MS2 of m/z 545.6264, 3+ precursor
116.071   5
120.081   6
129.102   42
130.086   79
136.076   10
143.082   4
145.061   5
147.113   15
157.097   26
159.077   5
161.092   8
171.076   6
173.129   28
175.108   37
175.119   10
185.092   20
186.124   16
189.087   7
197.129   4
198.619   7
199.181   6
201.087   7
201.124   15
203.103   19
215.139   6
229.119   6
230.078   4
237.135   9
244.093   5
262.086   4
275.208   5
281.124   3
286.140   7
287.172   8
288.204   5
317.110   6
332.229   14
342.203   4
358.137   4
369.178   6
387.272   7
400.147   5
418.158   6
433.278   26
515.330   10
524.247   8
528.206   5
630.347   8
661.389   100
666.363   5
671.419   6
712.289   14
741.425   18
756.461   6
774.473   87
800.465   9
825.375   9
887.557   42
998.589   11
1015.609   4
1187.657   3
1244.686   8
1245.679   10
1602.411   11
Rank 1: TTTSGGDQLIDLTGKK
Confidence in the match: confident, 99%
Modifications: none
Molecular formula: C68H119N19O27
Calculated monoisotopic mass: 1633.8523 Da
Precursor error: +3.1 ppm
Cleavages seen: 12 of 15
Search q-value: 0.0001
From protein: PC4 domain-containing protein (G4V6D6)
Organism: Schistosoma mansoni
Observed mass: 1633.857 Da
Order taken from the database: G6-D7, D11-L12
Assigned peaks:
ion	m/z
y1-H2O	129.10
y1-NH3	130.09
internal-SG	145.06
y1	147.11
internal-TG	159.08
internal-TS-CO	161.09
internal-TS-H2O	171.08
a2	175.11
b2-H2O	185.09
internal-GK	186.12
internal-TS	189.09
internal-LT-H2O	197.13
internal-ID-CO	201.12
b2	203.10
internal-LT	215.14
internal-ID	229.12
internal-GGD	230.08
internal-DQ	244.09
y2	275.21
b3-H2O	286.14
internal-TGK	287.17
internal-SGGD	317.11
y3	332.23
internal-LID	342.20
internal-GGDQ	358.14
y4	433.28
y6	661.39
y13++	666.36
y7-H2O	756.46
y7	774.47
y8	887.56
y9-NH3	998.59
y9	1015.61
y11	1187.66
y12	1244.69
y12 M+1	1245.68

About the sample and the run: The analysed material came from Schistosoma mansoni. Experimental condition: material: esophageal fragment; time: adult, 45 days after mouse infection. The proteins underwent trypsin digestion.